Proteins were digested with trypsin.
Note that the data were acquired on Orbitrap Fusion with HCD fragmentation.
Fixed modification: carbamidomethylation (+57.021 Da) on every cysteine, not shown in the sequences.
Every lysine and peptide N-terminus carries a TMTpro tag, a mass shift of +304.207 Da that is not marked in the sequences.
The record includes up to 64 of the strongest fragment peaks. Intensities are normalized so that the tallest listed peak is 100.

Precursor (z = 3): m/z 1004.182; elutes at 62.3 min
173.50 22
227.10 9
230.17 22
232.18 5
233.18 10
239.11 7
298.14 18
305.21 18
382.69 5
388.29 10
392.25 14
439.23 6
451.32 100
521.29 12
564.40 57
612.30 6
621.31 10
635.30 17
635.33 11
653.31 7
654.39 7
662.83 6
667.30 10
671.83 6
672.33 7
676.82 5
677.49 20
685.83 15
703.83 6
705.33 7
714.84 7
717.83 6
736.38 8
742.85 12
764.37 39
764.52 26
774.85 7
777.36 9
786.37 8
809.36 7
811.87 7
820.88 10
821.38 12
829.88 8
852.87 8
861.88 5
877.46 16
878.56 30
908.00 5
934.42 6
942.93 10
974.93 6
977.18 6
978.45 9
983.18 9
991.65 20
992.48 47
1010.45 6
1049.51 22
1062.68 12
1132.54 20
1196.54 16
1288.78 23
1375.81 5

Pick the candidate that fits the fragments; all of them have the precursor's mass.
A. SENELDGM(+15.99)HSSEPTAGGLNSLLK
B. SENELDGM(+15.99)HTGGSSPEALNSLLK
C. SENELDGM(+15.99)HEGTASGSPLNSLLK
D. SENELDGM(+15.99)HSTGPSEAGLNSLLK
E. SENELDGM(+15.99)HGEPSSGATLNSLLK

B, that is, SENELDGM(+15.99)HTGGSSPEALNSLLK. A count of matched b and y ions gives 17 for A, 24 for B, 17 for C, 17 for D and 18 for E.

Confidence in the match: high, 99%
Peaks accounted for: 227.10 = int(PE) | 239.11 = int(HT) | 298.14 = int(PEA) | 305.21 = cleaved tag | 392.25 = b1 | 451.32 = y1 | 521.29 = b2 | 564.40 = y2 | 612.30 = int(PEALNS) | 635.33 = b3 | 667.30 = b9^2 | 677.49 = y3 | 717.83 = b10^2 | 736.38 = a4 | 764.37 = b4 | 764.52 = y4 | 774.85 = b12^2 | 809.36 = b13-H2O^2 | 852.87 = b14-H2O^2 | 861.88 = b14^2 | 877.46 = b5 | 878.56 = y5 | 908.00 = y15^2 | 974.93 = b16^2 | 991.65 = y6 | 992.48 = b6 | 1010.45 = b17^2 | 1049.51 = b7 | 1062.68 = y7 | 1132.54 = b8-CH4SO | 1196.54 = b8 | 1288.78 = y9 | 1375.81 = y10